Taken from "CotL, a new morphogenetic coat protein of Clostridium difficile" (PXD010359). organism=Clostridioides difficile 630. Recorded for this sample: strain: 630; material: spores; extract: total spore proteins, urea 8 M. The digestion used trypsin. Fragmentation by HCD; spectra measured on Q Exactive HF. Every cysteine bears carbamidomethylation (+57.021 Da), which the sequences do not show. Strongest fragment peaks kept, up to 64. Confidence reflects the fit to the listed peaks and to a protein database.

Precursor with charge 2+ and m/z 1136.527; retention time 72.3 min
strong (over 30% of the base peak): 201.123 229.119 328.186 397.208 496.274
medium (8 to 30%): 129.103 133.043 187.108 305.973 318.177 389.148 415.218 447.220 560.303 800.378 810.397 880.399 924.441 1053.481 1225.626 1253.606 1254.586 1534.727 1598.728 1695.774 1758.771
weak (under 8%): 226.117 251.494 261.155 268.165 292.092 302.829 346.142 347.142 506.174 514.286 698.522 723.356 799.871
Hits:
- DIVSVCPTM[+15.9949]SIENSYIEGNK, 99%
Elemental formula: C95H154N24O36S2
Theoretical neutral mass: 2271.0399 Da
Matched intensity: 84%
Bonds covered: 13 of 19
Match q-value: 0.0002
Source protein: Spore coat protein (sipL, Q181G7)
Position in protein: 342-361
Protein's organism: Clostridioides difficile
Measured neutral mass: 2271.039 Da
Peaks accounted for: 129.103 is y_1-H2O, 133.043 is imm(C(cam)), 187.108 is int. VS, 201.123 is a_2, 229.119 is b_2, 261.155 is y_2, 318.177 is y_3, 328.186 is b_3, 346.142 is int. PTM[+15.9949], 397.208 is b_4-H2O, 415.218 is b_4, 447.220 is y_4, 496.274 is b_5-H2O, 506.174 is int. CPTM[+15.9949], 514.286 is b_5, 560.303 is y_5, 799.871 is y_14^2, 800.378 is y_14^2+i, 810.397 is y_7, 924.441 is y_8, 1053.481 is y_9, 1253.606 is y_11, 1534.727 is y_14-CH4SO, 1598.728 is y_14, 1758.771 is y_15